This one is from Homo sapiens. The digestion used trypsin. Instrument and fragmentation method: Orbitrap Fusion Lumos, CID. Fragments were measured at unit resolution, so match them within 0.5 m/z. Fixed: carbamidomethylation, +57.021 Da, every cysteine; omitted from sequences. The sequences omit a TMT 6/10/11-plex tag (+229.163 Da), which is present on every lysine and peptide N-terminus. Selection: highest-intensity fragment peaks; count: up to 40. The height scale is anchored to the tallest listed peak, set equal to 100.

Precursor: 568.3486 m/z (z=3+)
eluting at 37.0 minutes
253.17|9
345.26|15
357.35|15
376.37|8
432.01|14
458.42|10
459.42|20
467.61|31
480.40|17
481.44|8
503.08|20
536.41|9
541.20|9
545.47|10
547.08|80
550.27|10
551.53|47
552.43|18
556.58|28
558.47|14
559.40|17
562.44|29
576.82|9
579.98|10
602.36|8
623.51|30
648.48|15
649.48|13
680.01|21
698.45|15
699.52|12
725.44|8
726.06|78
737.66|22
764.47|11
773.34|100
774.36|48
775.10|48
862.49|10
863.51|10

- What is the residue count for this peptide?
  The peptide is 10 residues long.

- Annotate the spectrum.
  {"376.37": "y1 +K", "459.42": "y4^2 +PSK", "503.08": "y5^2 +S", "551.53": "y6^2 +P", "579.98": "y7^2 +G", "623.51": "y8^2 +S", "680.01": "y9^2 +I", "345.26": "b1 +D", "458.42": "b2 +I", "545.47": "b3 +S", "602.36": "b4 +G", "562.44": "precursor-18^3"}

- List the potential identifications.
  DISGPSPSKK [0.99]

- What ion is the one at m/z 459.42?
  The peak at m/z 459.42 comes from y4^2, that is, the last 4 residues (PSKK), charge 2+.